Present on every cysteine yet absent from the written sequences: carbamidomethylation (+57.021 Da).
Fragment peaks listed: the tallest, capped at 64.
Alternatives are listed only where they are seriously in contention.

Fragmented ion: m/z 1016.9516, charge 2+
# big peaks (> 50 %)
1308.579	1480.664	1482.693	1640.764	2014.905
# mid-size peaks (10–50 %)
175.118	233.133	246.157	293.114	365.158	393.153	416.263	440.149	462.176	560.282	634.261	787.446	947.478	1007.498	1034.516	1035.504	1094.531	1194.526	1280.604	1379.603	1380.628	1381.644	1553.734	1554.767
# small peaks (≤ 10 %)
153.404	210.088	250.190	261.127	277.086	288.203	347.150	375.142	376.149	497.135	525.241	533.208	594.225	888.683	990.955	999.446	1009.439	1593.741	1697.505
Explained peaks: 175.118 (y(1)); 288.203 (y(2)); 416.263 (y(3)); 787.446 (y(7)); 947.478 (y(8)); 1034.516 (y(9)); 1194.526 (y(10)); 1308.579 (y(11)); 1379.603 (y(12)); 1480.664 (y(13)); 1593.741 (y(14)); 293.114 (b(2)); 440.149 (b(3)); 376.149 (b(3)-CH4SO)
Peptide: YEM(+15.99)ITANCSCGNSIQIR [99%]
Formula: C81H133N25O30S3 | Precursor error: +3.6 ppm | Share of listed intensity explained: 38% | Backbone bonds with an ion: 12 of 16 | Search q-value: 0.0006 | Protein: Large ribosomal subunit protein bL31 (rpmE, A0A0P8J8J7) | Protein positions: 9-25 | Species: Enterobacter cloacae

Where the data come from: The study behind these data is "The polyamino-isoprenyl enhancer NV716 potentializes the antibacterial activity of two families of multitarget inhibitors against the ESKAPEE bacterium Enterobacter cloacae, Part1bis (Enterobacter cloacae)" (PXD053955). The specimen is from Enterobacter cloacae. The sample: strain: ATCC 23355; material: cell lysate; extract: streptavidin enrichment of click-labelled proteins. The peptides come from proteins digested with trypsin. Instrument for these spectra: Q Exactive Plus. Fragment m/z values are singly charged equivalents where a charge could be assigned, and as recorded otherwise.